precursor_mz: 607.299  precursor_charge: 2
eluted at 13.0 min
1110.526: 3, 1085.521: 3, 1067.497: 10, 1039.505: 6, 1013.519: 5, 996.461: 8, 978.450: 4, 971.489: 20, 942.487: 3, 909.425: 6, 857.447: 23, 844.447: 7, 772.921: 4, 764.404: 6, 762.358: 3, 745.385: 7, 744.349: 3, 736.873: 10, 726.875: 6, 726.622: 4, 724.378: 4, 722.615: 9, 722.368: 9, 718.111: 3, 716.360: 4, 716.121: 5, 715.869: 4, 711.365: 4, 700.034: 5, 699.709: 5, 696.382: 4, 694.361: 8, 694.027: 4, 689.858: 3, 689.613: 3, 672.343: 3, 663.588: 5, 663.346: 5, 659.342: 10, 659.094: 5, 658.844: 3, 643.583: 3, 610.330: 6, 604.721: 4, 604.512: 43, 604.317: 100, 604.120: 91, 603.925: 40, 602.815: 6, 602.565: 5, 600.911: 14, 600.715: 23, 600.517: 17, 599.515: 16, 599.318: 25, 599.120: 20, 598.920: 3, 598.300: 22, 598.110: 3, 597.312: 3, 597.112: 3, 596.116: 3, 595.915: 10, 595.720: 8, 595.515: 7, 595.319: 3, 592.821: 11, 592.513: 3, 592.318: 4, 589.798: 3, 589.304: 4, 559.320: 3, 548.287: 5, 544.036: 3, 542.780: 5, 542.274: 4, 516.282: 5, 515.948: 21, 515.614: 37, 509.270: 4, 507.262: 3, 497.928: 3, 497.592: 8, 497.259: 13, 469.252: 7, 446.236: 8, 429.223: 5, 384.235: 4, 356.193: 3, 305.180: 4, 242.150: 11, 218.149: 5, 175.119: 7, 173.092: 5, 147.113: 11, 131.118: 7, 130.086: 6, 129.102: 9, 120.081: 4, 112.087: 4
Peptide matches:
#1 EAANRYGFSAK, 0.90
Modifications: none
Formula: C53H80N16O17
Calculated mass: 1212.5887 Da
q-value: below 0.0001
Taxon: Akkermansia muciniphila
What each peak is:
  112.087 Imm-R-NH3
  120.081 Imm-F
  129.102 y1-H2O
  130.086 y1-NH3
  147.113 y1
  173.092 a2
  218.149 y2
  305.180 y3
  507.262 y9 2+
  509.270 y5
  542.274 b5
  542.780 y10 2+
  598.300 p-H2O 2+
  672.343 y6
  744.349 b7-H2O
  762.358 b7
  909.425 b8
  942.487 y8
  978.450 b9-H2O
  996.461 b9
  1013.519 y9
  1039.505 a10
  1067.497 b10

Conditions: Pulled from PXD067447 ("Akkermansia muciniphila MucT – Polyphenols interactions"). The origin of the sample is Akkermansia muciniphila ATCC BAA-835. Recorded for this sample: strain: MucT (ATCC BAA-835); material: cells; medium: basal medium; treatment: vehicle control; time: 12 h. Protease for the digest: trypsin. Peptides were fragmented with HCD and the spectra were recorded on Orbitrap Exploris 480.